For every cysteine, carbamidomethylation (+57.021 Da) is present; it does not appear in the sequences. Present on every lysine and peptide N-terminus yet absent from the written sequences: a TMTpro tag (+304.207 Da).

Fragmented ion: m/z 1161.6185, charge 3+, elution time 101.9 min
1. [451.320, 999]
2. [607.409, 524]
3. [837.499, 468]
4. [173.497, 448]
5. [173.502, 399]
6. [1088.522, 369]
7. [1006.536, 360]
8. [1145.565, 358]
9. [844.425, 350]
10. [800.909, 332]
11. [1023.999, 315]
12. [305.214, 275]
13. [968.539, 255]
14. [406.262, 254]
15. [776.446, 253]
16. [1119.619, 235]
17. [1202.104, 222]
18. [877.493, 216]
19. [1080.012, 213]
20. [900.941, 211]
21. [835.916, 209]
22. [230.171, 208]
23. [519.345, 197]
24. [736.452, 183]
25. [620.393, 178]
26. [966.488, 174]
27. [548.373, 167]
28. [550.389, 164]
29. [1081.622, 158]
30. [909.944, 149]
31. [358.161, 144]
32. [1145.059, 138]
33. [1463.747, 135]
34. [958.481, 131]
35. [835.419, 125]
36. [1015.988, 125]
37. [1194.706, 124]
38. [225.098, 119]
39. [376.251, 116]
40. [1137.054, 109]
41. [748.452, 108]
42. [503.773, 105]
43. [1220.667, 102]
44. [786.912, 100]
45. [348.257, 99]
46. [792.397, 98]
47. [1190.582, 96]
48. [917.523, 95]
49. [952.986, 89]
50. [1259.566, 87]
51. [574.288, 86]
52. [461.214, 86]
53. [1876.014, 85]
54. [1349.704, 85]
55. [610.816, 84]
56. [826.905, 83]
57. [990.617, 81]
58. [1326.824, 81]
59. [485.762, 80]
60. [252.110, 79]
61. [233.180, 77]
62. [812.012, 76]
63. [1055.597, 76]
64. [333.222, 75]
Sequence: TLTQEEITENHSMLDELLLMTEGVK
Certainty: 0.90
Formula: C138[13C]14H254N32[15N]4O51S2; Monoisotopic mass: 3481.8181 Da; Share of listed intensity explained: 69%; Source protein: Ras-specific guanine nucleotide-releasing factor 1 (Rasgrf1, P28818); Position in protein: 977-1001; Organism: Rattus norvegicus; Precursor neutral mass: 3481.834 Da
Fragment annotation:
1. [451.320, 999] = y1
2. [607.409, 524] = y3
3. [837.499, 468] = y5
4. [173.497, 448] = n/a
5. [173.502, 399] = n/a
6. [1088.522, 369] = b16++
7. [1006.536, 360] = b6
8. [1145.565, 358] = b17++ 13C
9. [844.425, 350] = b12++
10. [800.909, 332] = b11++
11. [1023.999, 315] = b15++
12. [305.214, 275] = tag ion
13. [968.539, 255] = y6
14. [406.262, 254] = b1
15. [776.446, 253] = n/a
16. [1119.619, 235] = b7
17. [1202.104, 222] = n/a
18. [877.493, 216] = b5
19. [1080.012, 213] = b16-NH3++
20. [900.941, 211] = b13-H2O++
21. [835.916, 209] = b12-NH3++
22. [230.171, 208] = n/a
23. [519.345, 197] = b2
24. [736.452, 183] = y4
25. [620.393, 178] = b3
26. [966.488, 174] = b14++
27. [548.373, 167] = n/a
28. [550.389, 164] = y2
29. [1081.622, 158] = y7
30. [909.944, 149] = b13++
31. [358.161, 144] = int(LDE)
32. [1145.059, 138] = b17++
33. [1463.747, 135] = b10
34. [958.481, 131] = n/a
35. [835.419, 125] = b12-H2O++
36. [1015.988, 125] = n/a
37. [1194.706, 124] = y8
38. [225.098, 119] = int(HS)
39. [376.251, 116] = n/a
40. [1137.054, 109] = n/a
41. [748.452, 108] = b4
42. [503.773, 105] = n/a
43. [1220.667, 102] = b8
44. [786.912, 100] = n/a
45. [348.257, 99] = n/a
46. [792.397, 98] = b11-NH3++
47. [1190.582, 96] = n/a
48. [917.523, 95] = n/a
49. [952.986, 89] = n/a
50. [1259.566, 87] = n/a
51. [574.288, 86] = n/a
52. [461.214, 86] = n/a
53. [1876.014, 85] = n/a
54. [1349.704, 85] = b9
55. [610.816, 84] = n/a
56. [826.905, 83] = n/a
57. [990.617, 81] = n/a
58. [1326.824, 81] = n/a
59. [485.762, 80] = n/a
60. [252.110, 79] = int(NH)
61. [233.180, 77] = n/a
62. [812.012, 76] = n/a
63. [1055.597, 76] = n/a
64. [333.222, 75] = n/a

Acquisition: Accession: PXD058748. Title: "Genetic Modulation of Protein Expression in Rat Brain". Origin (species): Rattus norvegicus. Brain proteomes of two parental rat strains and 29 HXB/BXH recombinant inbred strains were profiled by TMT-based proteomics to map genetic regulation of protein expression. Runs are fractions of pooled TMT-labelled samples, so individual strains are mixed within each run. The digesting enzyme was trypsin. Acquisition: HCD on Orbitrap Fusion.